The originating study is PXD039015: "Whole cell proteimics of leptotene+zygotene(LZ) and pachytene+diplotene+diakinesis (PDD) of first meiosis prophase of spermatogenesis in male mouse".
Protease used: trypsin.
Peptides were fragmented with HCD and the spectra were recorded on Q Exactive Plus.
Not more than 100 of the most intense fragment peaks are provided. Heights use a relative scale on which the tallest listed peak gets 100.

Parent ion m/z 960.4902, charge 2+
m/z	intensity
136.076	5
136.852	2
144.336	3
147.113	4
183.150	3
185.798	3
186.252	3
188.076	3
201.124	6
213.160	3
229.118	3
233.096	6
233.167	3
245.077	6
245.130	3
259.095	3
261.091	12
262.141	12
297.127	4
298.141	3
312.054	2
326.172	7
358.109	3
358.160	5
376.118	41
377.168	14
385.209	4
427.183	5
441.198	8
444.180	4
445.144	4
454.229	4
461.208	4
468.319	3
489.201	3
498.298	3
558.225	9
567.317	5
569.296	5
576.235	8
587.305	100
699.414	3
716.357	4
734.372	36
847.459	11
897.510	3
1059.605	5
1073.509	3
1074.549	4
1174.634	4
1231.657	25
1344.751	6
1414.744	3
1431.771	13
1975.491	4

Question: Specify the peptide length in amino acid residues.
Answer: Length: 17 residues.

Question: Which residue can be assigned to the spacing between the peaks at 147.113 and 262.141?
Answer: The interval measures 115.028 and matches aspartate (D), residue mass 115.027.

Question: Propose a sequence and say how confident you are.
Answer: MEDLSLGDVLLFPIDDK (99%)

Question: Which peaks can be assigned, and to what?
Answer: 147.113 y1; 201.124 internal-LS; 213.160 internal-VL; 229.118 internal-DL; 233.096 a2; 245.077 internal-ED; 245.130 internal-FP; 261.091 b2; 262.141 y2; 326.172 internal-PID; 358.109 b3-H2O; 358.160 internal-EDL; 376.118 b3; 377.168 y3; 385.209 internal-LGDV; 441.198 internal-PIDD; 461.208 a4; 489.201 b4; 558.225 b5-H2O; 569.296 y5-H2O; 576.235 b5; 587.305 y5; 716.357 y6-H2O; 734.372 y6; 847.459 y7; 1059.605 y9; 1073.509 b10; 1174.634 y10; 1231.657 y11; 1344.751 y12; 1414.744 y13-NH3; 1431.771 y13

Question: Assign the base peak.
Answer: That peak, m/z 587.305, is y5: the last 5 residues (PIDDK), charge 1+.

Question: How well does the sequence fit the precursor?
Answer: The m/z should be 960.4872 in theory, so the error is +3.2 ppm.

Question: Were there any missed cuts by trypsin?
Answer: Zero.